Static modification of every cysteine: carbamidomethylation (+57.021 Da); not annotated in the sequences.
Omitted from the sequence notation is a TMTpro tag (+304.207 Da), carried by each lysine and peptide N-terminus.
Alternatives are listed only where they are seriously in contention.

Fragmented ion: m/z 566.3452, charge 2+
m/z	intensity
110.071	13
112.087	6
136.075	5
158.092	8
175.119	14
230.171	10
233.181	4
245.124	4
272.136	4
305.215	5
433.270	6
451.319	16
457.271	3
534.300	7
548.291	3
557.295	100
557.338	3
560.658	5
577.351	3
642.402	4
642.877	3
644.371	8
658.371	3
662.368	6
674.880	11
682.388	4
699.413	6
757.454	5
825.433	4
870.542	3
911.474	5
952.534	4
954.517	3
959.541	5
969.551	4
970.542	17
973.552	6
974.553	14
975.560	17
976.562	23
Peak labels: 112.087 imm. R-NH3 | 158.092 y1-NH3 | 175.119 y1 | 245.124 y2-NH3 | 305.215 tag ion | 433.270 b1 | 557.338 prec-H2O²⁺ | 642.402 y6 | 644.371 b4 | 682.388 y7-NH3 | 699.413 y7 | 757.454 b5 | 870.542 b6
Call: QGPGLLSR [99%]
Modifications: only the fixed ones; Formula: C43[13C]7H87N13[15N]2O14; Calculated monoisotopic mass: 1130.6732 Da; Backbone bonds with an ion: 6 of 7; Taxon: Homo sapiens; Precursor neutral mass: 1130.676 Da

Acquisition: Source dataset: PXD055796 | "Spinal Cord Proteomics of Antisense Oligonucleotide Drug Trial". Sample: Homo sapiens. Post-mortem spinal cord tissue from C9orf72 ALS patients treated with the antisense oligonucleotide BIIB078, untreated C9orf72 ALS cases and controls was profiled by global proteomics to assess target engagement and proteome changes. Samples were TMT-multiplexed in two batches, each fractionated offline by high-pH reversed-phase chromatography. The sample: run type: fraction series; material: spinal cord tissue; extract: high-pH reversed-phase peptide fraction; fraction: 86. Digestion: trypsin. Run on Orbitrap Astral, fragmented with HCD.